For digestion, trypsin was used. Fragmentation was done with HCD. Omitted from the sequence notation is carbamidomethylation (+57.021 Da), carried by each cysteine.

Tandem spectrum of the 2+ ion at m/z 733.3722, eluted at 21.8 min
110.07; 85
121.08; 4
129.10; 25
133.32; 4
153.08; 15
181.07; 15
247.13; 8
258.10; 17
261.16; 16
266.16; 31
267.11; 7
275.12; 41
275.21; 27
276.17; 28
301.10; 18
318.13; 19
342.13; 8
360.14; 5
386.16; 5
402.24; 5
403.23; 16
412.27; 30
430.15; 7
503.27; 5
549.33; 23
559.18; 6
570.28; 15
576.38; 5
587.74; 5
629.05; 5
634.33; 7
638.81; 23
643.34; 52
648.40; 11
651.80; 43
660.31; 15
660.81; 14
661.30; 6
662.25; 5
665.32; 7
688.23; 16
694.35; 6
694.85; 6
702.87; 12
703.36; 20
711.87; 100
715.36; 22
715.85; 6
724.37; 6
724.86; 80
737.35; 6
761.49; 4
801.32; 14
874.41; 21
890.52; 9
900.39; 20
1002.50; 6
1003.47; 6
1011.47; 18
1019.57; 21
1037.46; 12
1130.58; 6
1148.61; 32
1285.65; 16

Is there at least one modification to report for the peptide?
Yes: carbamylation on the N-terminus.

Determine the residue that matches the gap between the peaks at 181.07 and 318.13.
A gap of 137.06 fits histidine (H), residue mass 137.06.

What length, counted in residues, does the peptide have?
A total of 11 residues.

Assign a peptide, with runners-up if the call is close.
[Carbamyl]-HHEEEIVHHKK - secure

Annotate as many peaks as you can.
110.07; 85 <H immonium>
121.08; 4 <?>
129.10; 25 <y1-H2O>
133.32; 4 <?>
153.08; 15 <a1>
181.07; 15 <b1>
247.13; 8 <int(HH-CO)>
258.10; 17 <?>
261.16; 16 <?>
266.16; 31 <int(HK)>
267.11; 7 <int(HE)>
275.12; 41 <int(HH)>
275.21; 27 <y2>
276.17; 28 <?>
301.10; 18 <?>
318.13; 19 <b2>
342.13; 8 <?>
360.14; 5 <?>
386.16; 5 <?>
402.24; 5 <?>
403.23; 16 <?>
412.27; 30 <y3>
430.15; 7 <?>
503.27; 5 <?>
549.33; 23 <y4>
559.18; 6 <?>
570.28; 15 <?>
576.38; 5 <?>
587.74; 5 <?>
629.05; 5 <?>
634.33; 7 <y10-H2O²⁺>
638.81; 23 <?>
643.34; 52 <y10²⁺>
648.40; 11 <y5>
651.80; 43 <b10-NH3²⁺>
660.31; 15 <b10²⁺>
660.81; 14 <?>
661.30; 6 <?>
662.25; 5 <?>
665.32; 7 <?>
688.23; 16 <?>
694.35; 6 <?>
694.85; 6 <?>
702.87; 12 <?>
703.36; 20 <?>
711.87; 100 <?>
715.36; 22 <?>
715.85; 6 <?>
724.37; 6 <parent-H2O²⁺>
724.86; 80 <parent-NH3²⁺>
737.35; 6 <?>
761.49; 4 <y6>
801.32; 14 <?>
874.41; 21 <?>
890.52; 9 <y7>
900.39; 20 <?>
1002.50; 6 <?>
1003.47; 6 <?>
1011.47; 18 <?>
1019.57; 21 <y8>
1037.46; 12 <?>
1130.58; 6 <y9-H2O>
1148.61; 32 <y9>
1285.65; 16 <y10>